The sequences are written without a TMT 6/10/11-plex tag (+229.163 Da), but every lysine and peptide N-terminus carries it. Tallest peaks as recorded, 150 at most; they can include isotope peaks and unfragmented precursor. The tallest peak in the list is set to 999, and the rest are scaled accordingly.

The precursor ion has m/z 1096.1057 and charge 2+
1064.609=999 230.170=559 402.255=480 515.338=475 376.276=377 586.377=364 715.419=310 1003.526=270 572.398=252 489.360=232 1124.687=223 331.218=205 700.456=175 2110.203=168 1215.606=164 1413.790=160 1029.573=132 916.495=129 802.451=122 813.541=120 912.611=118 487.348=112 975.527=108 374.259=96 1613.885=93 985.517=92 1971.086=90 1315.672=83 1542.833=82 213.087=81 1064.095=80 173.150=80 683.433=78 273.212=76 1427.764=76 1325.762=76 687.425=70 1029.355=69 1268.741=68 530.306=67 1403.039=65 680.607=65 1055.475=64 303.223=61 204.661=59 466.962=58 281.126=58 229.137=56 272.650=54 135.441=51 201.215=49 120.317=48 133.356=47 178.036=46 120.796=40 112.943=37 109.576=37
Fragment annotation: 376.28 = y1+ | 489.36 = y2+ | 331.22 = b1+ | 402.26 = b2+ | 515.34 = b3+ | 586.38 = b4+ | 715.42 = b5+ | 802.45 = b6+ | 916.50 = b8+ | 1003.53 = b9+ | 1215.61 = b11+ | 1427.76 = b13+ | 572.40 = y3-CH4SO+ | 700.46 = y4-CH4SO+ | 813.54 = y5-CH4SO+ | 912.61 = y6-CH4SO+ | 1124.69 = y8-CH4SO+ | 1268.74 = y10-CH4SO+ | 1325.76 = y11-CH4SO+ | 985.52 = b9-H2O+ | 303.22 = a1+ | 374.26 = a2+ | 487.35 = a3+ | 687.43 = a5+ | 975.53 = a9+ | 213.09 = internal-PD | 230.17 = cleaved tag
Candidates, best first:
1. TALAESGGSPDVLQM(ox)LK (confidence 99%)
Chemical formula: C89[13C]8H165N21[15N]2O31S
Theoretical neutral mass: 2190.1972 Da
Backbone bonds with an ion: 12 of 16
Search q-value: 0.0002

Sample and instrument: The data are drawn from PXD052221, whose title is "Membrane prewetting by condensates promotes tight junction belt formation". Species: Canis lupus familiaris. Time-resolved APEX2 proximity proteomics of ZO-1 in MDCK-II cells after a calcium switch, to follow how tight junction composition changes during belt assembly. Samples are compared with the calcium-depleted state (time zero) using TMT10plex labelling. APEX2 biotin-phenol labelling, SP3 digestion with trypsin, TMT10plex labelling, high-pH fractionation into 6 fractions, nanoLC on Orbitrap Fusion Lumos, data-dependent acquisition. Conditions of this sample: strain: MDCK-II. Enzyme: trypsin. Data acquired on Orbitrap Fusion Lumos.